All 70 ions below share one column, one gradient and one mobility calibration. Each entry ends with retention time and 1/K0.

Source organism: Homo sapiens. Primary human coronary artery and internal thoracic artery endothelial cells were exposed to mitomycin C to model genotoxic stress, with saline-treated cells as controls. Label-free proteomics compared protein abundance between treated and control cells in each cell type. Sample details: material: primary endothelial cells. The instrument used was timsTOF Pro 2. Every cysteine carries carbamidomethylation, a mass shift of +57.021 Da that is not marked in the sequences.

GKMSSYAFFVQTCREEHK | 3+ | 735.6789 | 23.0 min | 0.938
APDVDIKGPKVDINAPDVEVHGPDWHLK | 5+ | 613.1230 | 40.8 min | 0.861
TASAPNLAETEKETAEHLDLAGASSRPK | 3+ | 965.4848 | 33.0 min | 1.162
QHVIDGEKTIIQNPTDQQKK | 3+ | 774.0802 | 14.8 min | 0.974
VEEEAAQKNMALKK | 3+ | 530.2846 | 8.7 min | 0.799
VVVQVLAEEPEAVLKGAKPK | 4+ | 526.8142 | 42.2 min | 0.816
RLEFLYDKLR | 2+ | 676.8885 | 31.1 min | 0.977
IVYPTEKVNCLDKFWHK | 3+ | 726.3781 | 35.2 min | 0.939
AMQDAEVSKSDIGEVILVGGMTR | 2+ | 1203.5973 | 46.2 min | 1.306
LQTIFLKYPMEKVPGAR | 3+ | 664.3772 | 39.4 min | 0.908
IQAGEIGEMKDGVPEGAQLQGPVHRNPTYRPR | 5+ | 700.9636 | 25.4 min | 0.933
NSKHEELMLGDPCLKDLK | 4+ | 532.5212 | 27.1 min | 0.837
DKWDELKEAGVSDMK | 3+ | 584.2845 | 25.5 min | 0.825
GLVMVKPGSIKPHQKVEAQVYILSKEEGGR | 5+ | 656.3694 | 29.8 min | 0.945
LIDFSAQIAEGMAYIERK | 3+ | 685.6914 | 59.5 min | 0.934
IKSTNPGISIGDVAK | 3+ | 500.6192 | 22.9 min | 0.717
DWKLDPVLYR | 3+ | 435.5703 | 41.3 min | 0.745
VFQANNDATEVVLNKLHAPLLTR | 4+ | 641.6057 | 50.7 min | 0.852
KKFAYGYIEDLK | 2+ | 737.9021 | 24.4 min | 0.986
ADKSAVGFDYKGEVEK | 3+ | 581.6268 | 16.0 min | 0.876
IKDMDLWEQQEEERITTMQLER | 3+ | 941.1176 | 42.7 min | 1.003
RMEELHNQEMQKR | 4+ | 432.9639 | 7.2 min | 0.745
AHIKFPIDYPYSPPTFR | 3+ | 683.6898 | 44.6 min | 0.846
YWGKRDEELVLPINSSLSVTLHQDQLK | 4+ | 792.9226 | 49.5 min | 1.035
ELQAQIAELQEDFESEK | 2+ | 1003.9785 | 50.5 min | 1.136
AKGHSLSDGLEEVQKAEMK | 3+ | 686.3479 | 21.3 min | 0.928
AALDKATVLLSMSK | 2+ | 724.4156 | 36.7 min | 1.013
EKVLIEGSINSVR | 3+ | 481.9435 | 23.2 min | 0.795
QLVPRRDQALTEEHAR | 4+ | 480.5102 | 10.9 min | 0.758
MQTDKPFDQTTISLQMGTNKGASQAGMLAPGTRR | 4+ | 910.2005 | 35.6 min | 1.099
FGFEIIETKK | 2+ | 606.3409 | 34.8 min | 0.941
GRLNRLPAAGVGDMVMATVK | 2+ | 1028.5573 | 38.7 min | 1.180
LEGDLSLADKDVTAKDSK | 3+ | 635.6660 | 19.3 min | 0.892
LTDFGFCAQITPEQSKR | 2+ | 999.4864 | 35.7 min | 1.153
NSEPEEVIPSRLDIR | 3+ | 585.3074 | 32.8 min | 0.867
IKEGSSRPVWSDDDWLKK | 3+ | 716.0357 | 26.4 min | 0.932
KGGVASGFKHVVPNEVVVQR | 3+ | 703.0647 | 21.7 min | 0.926
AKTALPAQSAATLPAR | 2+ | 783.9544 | 18.6 min | 1.041
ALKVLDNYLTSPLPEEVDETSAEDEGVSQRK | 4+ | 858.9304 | 46.0 min | 1.075
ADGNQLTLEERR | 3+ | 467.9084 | 12.2 min | 0.744
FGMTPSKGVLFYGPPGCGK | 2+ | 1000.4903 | 39.6 min | 1.147
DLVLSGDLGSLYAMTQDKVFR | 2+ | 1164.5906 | 59.9 min | 1.379
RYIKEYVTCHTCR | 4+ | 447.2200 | 9.2 min | 0.748
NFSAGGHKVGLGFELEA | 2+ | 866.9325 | 39.2 min | 1.098
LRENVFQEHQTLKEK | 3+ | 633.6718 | 12.9 min | 0.901
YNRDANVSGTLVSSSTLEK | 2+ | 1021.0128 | 22.1 min | 1.149
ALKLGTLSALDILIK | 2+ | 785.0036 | 59.2 min | 1.078
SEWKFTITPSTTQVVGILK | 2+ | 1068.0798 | 53.9 min | 1.203
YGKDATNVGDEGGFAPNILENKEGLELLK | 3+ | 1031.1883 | 50.2 min | 1.072
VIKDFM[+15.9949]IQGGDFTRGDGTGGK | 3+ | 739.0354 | 27.4 min | 0.970
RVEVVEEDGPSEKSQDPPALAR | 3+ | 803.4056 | 17.8 min | 1.000
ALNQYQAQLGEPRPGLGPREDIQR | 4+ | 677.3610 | 26.0 min | 0.937
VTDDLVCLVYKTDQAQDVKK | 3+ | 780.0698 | 36.3 min | 1.006
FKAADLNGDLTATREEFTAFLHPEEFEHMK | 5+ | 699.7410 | 56.7 min | 0.933
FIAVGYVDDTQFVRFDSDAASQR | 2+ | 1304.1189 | 50.0 min | 1.295
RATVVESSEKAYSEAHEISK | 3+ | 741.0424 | 16.0 min | 0.967
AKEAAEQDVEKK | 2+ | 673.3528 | 5.6 min | 0.965
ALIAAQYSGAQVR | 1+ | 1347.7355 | 23.5 min | 1.547
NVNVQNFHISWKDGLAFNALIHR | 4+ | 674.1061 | 52.5 min | 0.865
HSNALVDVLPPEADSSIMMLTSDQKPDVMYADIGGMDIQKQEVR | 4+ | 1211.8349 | 58.7 min | 1.189
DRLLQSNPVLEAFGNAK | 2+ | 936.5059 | 48.7 min | 1.131
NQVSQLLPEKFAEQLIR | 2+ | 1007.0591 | 54.7 min | 1.172
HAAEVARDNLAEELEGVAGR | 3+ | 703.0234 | 33.8 min | 0.901
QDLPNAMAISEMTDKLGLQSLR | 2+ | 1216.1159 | 57.0 min | 1.275
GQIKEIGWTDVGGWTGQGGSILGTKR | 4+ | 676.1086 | 45.2 min | 0.949
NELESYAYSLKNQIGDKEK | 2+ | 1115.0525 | 34.4 min | 1.269
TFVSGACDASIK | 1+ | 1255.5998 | 18.6 min | 1.536
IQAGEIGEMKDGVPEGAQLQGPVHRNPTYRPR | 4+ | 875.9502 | 25.5 min | 1.023
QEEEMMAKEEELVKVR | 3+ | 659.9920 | 25.8 min | 0.892
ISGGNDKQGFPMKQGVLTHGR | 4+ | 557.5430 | 16.4 min | 0.836